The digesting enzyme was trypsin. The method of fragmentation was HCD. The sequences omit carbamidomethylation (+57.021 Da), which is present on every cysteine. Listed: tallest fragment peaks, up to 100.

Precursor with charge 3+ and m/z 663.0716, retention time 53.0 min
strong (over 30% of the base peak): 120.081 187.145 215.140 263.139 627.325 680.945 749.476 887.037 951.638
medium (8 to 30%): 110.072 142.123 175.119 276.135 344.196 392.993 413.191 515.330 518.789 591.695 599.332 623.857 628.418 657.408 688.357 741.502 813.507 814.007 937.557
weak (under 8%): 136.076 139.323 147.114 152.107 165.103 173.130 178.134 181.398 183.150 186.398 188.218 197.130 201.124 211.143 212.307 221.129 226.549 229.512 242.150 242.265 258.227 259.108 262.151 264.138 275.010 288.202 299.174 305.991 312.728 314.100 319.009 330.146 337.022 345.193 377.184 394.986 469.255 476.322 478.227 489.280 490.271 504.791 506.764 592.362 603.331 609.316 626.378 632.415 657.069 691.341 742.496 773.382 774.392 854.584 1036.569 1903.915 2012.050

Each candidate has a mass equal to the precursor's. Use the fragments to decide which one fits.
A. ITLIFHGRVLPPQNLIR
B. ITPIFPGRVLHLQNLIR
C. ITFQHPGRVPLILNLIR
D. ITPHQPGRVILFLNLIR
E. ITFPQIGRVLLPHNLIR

ITFQHPGRVPLILNLIR, listed as C. Count of matched b and y ions: 6 for A, 6 for B, 21 for C, 7 for D and 7 for E.

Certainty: 0.99
Matched peaks: 110.07 = imm. H; 120.08 = imm. F; 175.12 = y1; 183.15 = int(PL-CO); 187.15 = a2; 197.13 = b2-H2O; 211.14 = int(PL); 215.14 = b2; 276.14 = int(FQ); 288.20 = y2; 344.20 = b3-H2O; 377.18 = int(TFQ); 413.19 = int(FQH); 469.26 = b8 2+; 476.32 = y8 2+; 490.27 = b4; 515.33 = y4; 518.79 = b9 2+; 591.70 = y15 3+; 599.33 = a5; 609.32 = b5-H2O; 623.86 = b11 2+; 627.33 = b5; 628.42 = y5; 632.42 = y11 2+; 657.07 = precursor-H2O 3+; 657.41 = precursor-H2O 3+ 13C; 680.95 = y12 2+; 741.50 = y6; 749.48 = y13 2+; 813.51 = y14 2+; 814.01 = y14 2+ 13C; 854.58 = y7; 887.04 = y15 2+; 937.56 = y16 2+; 951.64 = y8; 1036.57 = b9